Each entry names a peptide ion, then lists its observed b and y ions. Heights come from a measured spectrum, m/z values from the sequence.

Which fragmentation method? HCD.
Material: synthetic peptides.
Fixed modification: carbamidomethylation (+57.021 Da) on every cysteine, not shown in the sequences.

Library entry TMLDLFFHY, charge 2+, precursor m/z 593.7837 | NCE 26
182.081 1 y1
233.095 49 b2
319.140 13 y2
346.180 6 b3
461.206 7 b4
466.208 9 y3
477.740 4 y7++
503.247 1 b8++
543.260 3 y8++
574.291 2 b5
613.277 15 y4
721.359 1 b6
726.361 16 y5
841.388 41 y6
868.427 1 b7
954.472 100 y7
1005.486 1 b8
1085.512 4 y8

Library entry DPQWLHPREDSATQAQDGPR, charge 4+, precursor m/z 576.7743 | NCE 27
175.119 9 y1
272.172 6 y2
286.643 8 y5++
322.162 8 y6++
329.193 78 y3
341.146 5 b3
444.220 87 y4
478.225 4 b12+++
511.908 7 b13+++
527.225 5 b4
554.594 11 b14+++
572.279 100 y5
637.799 6 b10++
640.309 13 b5
643.316 95 y6
655.317 6 y17+++
659.301 16 b17+++
681.315 22 b11++
715.835 4 y13++
716.834 73 b12++
764.361 6 y14++
767.358 65 b13++
771.374 20 y7
777.368 12 b6
831.387 65 b14++
866.906 27 b15++
889.432 4 y16++

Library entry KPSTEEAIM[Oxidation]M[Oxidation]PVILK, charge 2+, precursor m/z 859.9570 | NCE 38
147.113 97 y1
226.155 69 b2
260.197 100 y2
373.281 41 y3
432.240 14 y7++
502.242 56 b9++
569.402 63 y5
575.760 47 b10++
672.320 25 b6
743.357 57 b7
856.441 72 b8
1003.477 39 b9
1150.512 30 b10

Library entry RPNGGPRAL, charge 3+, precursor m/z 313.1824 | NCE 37
132.102 9 y1
228.650 10 y4++
254.161 100 b2
359.240 21 y3
368.204 28 b3
425.226 18 b4
456.293 53 y4
513.314 14 y5
570.336 10 y6
579.300 11 b6